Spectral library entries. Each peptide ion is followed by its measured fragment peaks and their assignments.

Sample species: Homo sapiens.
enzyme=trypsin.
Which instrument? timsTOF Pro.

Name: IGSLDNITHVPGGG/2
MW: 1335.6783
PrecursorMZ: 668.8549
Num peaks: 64
287.136 213 y4
311.177 46
320.163 56
327.207 78
337.189 424
338.188 138
349.174 77
355.200 189
381.219 45
386.169 61
386.206 61 y5
408.227 348
426.235 80
448.241 48
457.177 59
472.279 289
485.236 51
492.266 54
523.266 93 y6
561.326 66
565.309 106 b11-H2O²⁺
570.261 62
574.305 83 b11²⁺
581.270 50
583.272 51 b6-NH3
600.296 50 b6
617.823 56
624.311 122 y7
652.366 174
653.301 48
660.349 69
680.337 189
708.398 132
713.379 47 b7
716.366 658
737.396 75 y8
751.434 54
793.424 102
815.433 76
837.438 287
848.487 296
851.439 106 y9
860.490 46
912.486 999
919.525 69
924.494 73
933.487 58 b9-H2O
936.505 174
937.478 72
938.480 95
951.488 115 b9
966.464 225 y10
983.524 149
1020.571 60
1021.576 66
1032.548 51 b10-H2O
1037.554 66
1050.555 191 b10
1076.570 53
1079.555 53 y11
1084.570 155
1094.574 125
1165.613 52
1223.609 93 y13
How sure: 0.99